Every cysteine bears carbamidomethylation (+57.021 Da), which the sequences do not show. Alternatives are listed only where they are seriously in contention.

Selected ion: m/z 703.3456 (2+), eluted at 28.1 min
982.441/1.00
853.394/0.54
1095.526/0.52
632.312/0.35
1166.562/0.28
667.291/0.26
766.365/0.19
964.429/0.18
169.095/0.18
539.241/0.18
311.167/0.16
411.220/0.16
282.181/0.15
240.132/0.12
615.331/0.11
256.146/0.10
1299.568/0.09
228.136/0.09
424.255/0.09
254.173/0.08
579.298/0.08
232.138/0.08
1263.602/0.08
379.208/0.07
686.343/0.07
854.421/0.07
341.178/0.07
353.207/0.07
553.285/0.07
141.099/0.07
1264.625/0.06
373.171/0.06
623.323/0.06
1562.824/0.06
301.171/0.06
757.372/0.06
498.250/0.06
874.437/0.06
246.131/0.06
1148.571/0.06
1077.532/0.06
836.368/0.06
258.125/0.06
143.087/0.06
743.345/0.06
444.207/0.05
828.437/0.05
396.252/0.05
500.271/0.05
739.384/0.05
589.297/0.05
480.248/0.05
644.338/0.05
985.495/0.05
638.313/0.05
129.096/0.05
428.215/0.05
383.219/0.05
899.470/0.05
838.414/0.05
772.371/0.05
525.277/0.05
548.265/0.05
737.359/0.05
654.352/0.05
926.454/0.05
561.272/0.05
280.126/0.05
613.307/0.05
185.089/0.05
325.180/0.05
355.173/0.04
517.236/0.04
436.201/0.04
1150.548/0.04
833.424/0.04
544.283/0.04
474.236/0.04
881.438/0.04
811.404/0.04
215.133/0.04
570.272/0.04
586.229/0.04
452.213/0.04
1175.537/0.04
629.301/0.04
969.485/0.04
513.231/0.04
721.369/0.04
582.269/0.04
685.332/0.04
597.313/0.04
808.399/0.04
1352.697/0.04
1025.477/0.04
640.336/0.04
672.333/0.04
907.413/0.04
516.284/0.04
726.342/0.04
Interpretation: AAPAIESVQCFGR
Estimated probability: 99%
Mods: only the fixed ones | Formula: C60H96N18O19S | Calculated monoisotopic mass: 1404.6820 Da | Error: -3.8 ppm | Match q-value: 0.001 | Neutral mass: 1404.677 Da | Order not shown by the fragments: G12-R13
Matched peaks:
232.14: y2 +GR
379.21: y3 +F
539.24: y4 +C
667.29: y5 +Q
766.37: y6 +V
853.39: y7 +S
982.44: y8 +E
1095.53: y9 +I
548.27: y9 2+
1166.56: y10 +A
1263.60: y11 +P
632.31: y11 2+
240.13: b3 +AAP
311.17: b4 +A
424.26: b5 +I
640.34: b7 +ES
739.38: b8 +V
836.37: y7-NH3
964.43: y8-H2O
1077.53: y9-H2O
1148.57: y10-H2O
228.14: internal VQ
282.18: internal PAI
411.22: internal PAIE
444.21: internal ESVQ

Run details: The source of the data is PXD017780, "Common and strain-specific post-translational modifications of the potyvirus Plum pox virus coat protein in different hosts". Conditions of this sample: material: purified virions; extract: phosphopeptide enrichment (IMAC). Protease for the digest: trypsin. The data come from TripleTOF 5600.